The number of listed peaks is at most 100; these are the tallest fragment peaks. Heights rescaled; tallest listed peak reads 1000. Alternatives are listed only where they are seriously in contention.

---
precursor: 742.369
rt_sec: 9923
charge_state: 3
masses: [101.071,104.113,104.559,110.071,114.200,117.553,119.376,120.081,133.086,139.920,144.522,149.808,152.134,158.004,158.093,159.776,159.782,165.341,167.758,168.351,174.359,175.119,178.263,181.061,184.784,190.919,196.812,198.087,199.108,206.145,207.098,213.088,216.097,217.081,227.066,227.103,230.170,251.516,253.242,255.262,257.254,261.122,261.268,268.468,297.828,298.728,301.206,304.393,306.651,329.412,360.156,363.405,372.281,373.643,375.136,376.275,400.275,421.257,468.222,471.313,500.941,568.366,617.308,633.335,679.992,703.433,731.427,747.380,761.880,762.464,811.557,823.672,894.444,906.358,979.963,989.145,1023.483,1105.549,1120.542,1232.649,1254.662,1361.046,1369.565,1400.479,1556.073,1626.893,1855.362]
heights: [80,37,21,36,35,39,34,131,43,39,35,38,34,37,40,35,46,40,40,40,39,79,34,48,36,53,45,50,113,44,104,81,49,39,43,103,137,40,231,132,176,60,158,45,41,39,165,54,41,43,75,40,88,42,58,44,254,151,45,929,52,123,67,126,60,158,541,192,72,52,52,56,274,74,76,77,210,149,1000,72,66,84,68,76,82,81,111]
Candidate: [TMT6plex]-AVAPYMQDPEFNPDFVR - very high
Modifications: a TMT 6/10/11-plex tag on the N-terminus
Elemental formula: C99[13C]4H150N23[15N]O29S
Calculated mass: 2224.0826 Da
Matched intensity: 59%
Cleavages seen: 12 of 16
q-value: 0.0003
From protein: Dynein heavy chain, axonemal (MGAL_10B063050, A0A8B6DPS1)
Position in protein: 3216-3232
Taxon: Mytilus galloprovincialis
Stretches of unproven order: M6-D8, P13-D14, F15-V16
Peak annotations:
175.12: y1
421.26: y3
633.34: y5
747.38: y6
894.44: y7
1023.48: y8
1120.54: y9
301.21: b1
400.28: b2
471.31: b3
568.37: b4
731.43: b5
1105.55: b8
158.09: y1-NH3
372.28: a2
703.43: a5
199.11: int(PE-CO)
213.09: int(DP)
227.10: int(PE)
261.12: int(PY)
360.16: int(PDF)
375.14: int(MQD)
101.07: imm. Q
120.08: imm. F
230.17: whole tag

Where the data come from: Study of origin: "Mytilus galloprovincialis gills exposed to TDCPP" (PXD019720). Sample organism: Mytilus galloprovincialis. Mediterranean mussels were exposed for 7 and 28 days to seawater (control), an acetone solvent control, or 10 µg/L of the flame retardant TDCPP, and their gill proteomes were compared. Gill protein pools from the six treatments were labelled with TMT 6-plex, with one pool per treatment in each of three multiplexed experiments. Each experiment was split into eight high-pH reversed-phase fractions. Conditions of this sample: run type: fraction series; material: gills; mixed conditions: control, solvent control (acetone) and TDCPP 10 µg/L at 7 and 28 days; extract: high pH reversed-phase peptide fraction; fraction: fraction 4. The sample was digested using trypsin. Spectra were acquired on LTQ Orbitrap Elite.